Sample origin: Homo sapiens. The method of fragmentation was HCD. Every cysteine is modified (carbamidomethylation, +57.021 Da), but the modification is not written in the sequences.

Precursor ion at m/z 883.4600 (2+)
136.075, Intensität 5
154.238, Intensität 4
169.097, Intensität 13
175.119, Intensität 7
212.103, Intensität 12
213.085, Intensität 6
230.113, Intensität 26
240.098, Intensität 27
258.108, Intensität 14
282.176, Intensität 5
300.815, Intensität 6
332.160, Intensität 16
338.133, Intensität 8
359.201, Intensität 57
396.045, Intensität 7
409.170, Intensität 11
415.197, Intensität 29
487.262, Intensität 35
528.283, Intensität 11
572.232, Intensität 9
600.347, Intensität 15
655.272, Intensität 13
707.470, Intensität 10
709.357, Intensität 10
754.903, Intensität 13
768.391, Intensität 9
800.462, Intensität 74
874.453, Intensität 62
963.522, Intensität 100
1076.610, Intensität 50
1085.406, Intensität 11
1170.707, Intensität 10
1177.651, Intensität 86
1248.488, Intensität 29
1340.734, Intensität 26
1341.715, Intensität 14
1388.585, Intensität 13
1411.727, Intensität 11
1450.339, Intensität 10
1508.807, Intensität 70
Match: QEPAYTLYSLIQPSR
Chance of being right: 99%
Competing matches: none in contention
Chemical formula: C80H124N20O25; Explained intensity: 78%; From protein: Natural killer cell receptor 2B4 (CD244, Q9BZW8); Position in protein: 310-324; Observed mass: 1764.905 Da; Order taken from the database: Q1-E2, P3-A4, S9-L10, P13-S14
Labelled peaks: immonium Y 136.075; int(PA) 169.097; y1 175.119; a2 230.113; b2-H2O 240.098; b2 258.108; int(PAY) 332.160; b3-NH3 338.133; y3 359.201; b4-NH3 409.170; y4 487.262; b5-NH3 572.232; y5 600.347; int(PAYTLY) 709.357; y13++ 754.903; y7 800.462; parent-H2O++ 874.453; y8 963.522; y9 1076.610; y10 1177.651; y11 1340.734; y13 1508.807